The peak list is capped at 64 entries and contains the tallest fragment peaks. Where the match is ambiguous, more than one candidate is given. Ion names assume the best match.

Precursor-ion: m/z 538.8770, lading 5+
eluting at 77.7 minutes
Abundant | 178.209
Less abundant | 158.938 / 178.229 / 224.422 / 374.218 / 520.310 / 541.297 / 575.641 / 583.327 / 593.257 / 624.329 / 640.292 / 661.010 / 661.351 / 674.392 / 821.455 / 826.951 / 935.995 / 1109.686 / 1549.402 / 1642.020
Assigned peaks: 583.33 [y4], 541.30 [y9++], 826.95 [y13++], 936.00 [y15++ +FA], 624.33 [y15+++], 593.26 [b6]
Call: STGEAFVQFASK[GG]EIAENALGK[GG]HK, probability 0.35
Observed mass: 2689.349 Da

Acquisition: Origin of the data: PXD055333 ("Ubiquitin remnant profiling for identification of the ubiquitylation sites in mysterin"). The sample material stems from Homo sapiens. Recorded for this sample: strain: HEK293T; material: cells; extract: K-ε-GG ubiquitin remnant peptide enrichment. Digestion enzyme: trypsin. Instrument used: Orbitrap Fusion Lumos. Fragmentation used: HCD.